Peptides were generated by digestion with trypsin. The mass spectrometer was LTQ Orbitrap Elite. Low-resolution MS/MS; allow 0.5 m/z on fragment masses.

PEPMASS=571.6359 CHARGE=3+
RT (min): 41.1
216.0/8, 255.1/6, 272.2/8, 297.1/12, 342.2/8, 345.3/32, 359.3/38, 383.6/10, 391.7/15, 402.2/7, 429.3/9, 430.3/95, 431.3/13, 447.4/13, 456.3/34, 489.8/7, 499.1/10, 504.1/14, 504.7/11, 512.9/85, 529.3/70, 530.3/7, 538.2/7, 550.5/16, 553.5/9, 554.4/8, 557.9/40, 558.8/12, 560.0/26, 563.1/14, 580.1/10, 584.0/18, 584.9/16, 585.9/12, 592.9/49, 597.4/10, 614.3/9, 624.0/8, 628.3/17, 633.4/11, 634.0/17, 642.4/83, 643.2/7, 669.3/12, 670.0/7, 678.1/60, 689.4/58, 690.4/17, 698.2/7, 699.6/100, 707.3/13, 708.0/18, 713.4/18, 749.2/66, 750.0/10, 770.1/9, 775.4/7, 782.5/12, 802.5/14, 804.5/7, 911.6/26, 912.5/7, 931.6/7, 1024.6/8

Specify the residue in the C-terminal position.
It is arginine (R).

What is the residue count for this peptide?
A total of 14 residues.

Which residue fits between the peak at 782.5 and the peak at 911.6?
Gap of 129.1 observed, consistent with residue mass 129.0 for glutamate (E).

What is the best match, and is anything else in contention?
WLRNPDELC(cam)VAALR
Probability: 0.99
Next best: none close

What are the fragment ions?
y3 (359.3) | y4 (430.3) | y5 (529.3) | y6 (689.4) | y6 2+ (345.3) | y7 (802.5) | y8 (931.6) | y12 2+ (707.3) | b6 (782.5) | b6 2+ (391.7) | b7 (911.6) | b8 (1024.6) | b8 2+ (512.9) | b9 2+ (592.9) | b10 2+ (642.4) | b11 2+ (678.1) | b12 2+ (713.4) | b13 2+ (770.1) | y3-NH3 (342.2) | b7-H2O 2+ (447.4) | b9-H2O 2+ (584.0) | b10-H2O 2+ (633.4) | a2 (272.2) | b3 or b7 2+ (456.3) | y4 iso1 (431.3) | y5 iso1 (530.3) | y6 iso1 (690.4) | b7 iso1 (912.5)

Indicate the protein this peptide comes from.
Uncharacterized protein (Tb05.1P6.850, Q57ZP1), residues 89 to 102.

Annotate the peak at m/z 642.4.
m/z: 642.4 | Ion: b10 2+ | Description: the first 10 residues (WLRNPDELCV), charge 2+

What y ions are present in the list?
y3, y4, y5, y6, y7, y8 and y12.

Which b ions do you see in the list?
b6, b7, b8, b9, b10, b11, b12 and b13.